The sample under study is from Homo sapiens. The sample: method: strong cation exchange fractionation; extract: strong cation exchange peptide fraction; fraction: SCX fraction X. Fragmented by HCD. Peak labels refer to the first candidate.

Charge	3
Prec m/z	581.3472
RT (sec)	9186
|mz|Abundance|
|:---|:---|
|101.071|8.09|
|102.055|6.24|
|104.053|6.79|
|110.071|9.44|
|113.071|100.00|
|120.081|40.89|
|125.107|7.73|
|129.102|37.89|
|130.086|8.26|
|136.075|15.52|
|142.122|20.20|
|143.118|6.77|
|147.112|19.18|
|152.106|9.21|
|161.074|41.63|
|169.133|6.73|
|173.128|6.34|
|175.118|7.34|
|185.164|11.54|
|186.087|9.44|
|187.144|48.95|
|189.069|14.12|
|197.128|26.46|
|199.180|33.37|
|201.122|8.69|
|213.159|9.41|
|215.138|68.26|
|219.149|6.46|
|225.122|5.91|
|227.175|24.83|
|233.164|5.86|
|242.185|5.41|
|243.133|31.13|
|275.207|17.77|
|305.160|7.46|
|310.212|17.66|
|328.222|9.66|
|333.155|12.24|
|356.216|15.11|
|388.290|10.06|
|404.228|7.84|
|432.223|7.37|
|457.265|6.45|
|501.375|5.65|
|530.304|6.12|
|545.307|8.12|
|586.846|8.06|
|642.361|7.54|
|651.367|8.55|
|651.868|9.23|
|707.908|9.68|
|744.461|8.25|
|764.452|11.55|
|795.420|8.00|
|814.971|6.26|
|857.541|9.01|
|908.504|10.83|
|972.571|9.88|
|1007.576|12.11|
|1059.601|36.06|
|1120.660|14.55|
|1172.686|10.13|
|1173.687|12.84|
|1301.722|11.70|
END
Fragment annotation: 147.11: y1, 275.21: y2, 388.29: y3, 501.38: y4, 744.46: y6, 857.54: y7, 972.57: y8, 1059.60: y9, 530.30: y9^2, 1172.69: y10, 586.85: y10^2, 1301.72: y11, 651.37: y11^2, 707.91: y12^2, 764.45: y13^2, 814.97: y14^2, 215.14: b2, 328.22: b3, 129.10: y1-H2O, 130.09: y1-NH3, 642.36: y11-H2O^2, 197.13: b2-H2O, 310.21: b3-H2O, 187.14: a2, 356.22: internal LLE, 457.27: internal TLLE, 102.06: imm. E, 651.87: y11^2 iso1, 1173.69: y10 iso1
Call: LTLLEISDLNELLKK (prob. 0.99)
Modifications: none
Elemental formula: C79H140N18O25
Precursor mass error: -2.3 ppm
Intensity explained: 46%
Cleavages seen: 13 of 14
Species: Homo sapiens
Observed mass: 1741.020 Da
Order taken from the database: N10-E11